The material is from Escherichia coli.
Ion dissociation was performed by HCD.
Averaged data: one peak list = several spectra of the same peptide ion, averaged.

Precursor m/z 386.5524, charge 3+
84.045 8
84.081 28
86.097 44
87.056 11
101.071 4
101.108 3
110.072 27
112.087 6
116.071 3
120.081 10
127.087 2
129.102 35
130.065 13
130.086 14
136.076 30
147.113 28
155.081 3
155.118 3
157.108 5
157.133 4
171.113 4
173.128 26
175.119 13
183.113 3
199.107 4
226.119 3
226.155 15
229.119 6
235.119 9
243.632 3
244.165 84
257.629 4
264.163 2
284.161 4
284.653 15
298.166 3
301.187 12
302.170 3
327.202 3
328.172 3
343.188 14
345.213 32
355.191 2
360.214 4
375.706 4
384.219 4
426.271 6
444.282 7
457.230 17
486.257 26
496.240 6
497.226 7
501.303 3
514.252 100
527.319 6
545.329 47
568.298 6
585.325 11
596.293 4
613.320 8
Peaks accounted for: 84.08: K-NH3 immonium | 87.06: N immonium | 101.11: K immonium | 112.09: R-NH3 immonium | 129.10: y1-H2O | 130.09: y1-NH3 | 147.11: y1 | 171.11: int(TP-CO) | 199.11: int(TP) | 226.16: y2-H2O | 229.12: b3^2 | 244.17: y2 | 257.63: b4^2 | 264.16: y5-H2O^2 | 284.16: int(TVT-H2O) | 302.17: int(TVT) | 327.20: y3-H2O | 343.19: b2 | 345.21: y3 | 426.27: y4-H2O | 444.28: y4 | 457.23: b3 | 486.26: a4 | 496.24: b4-H2O | 497.23: b4-NH3 | 514.25: b4 | 527.32: y5-H2O | 545.33: y5 | 585.33: a5 | 596.29: b5-NH3 | 613.32: b5
Best match: RWNGVTVTPK
Reliability: 99%
Runners-up: none
Molecular formula: C52H84N16O14; Matched intensity: 67%; Bond coverage: 8 of 9; From protein: Protein YgiW (ygiW, P0ADU5); Protein positions: 93-102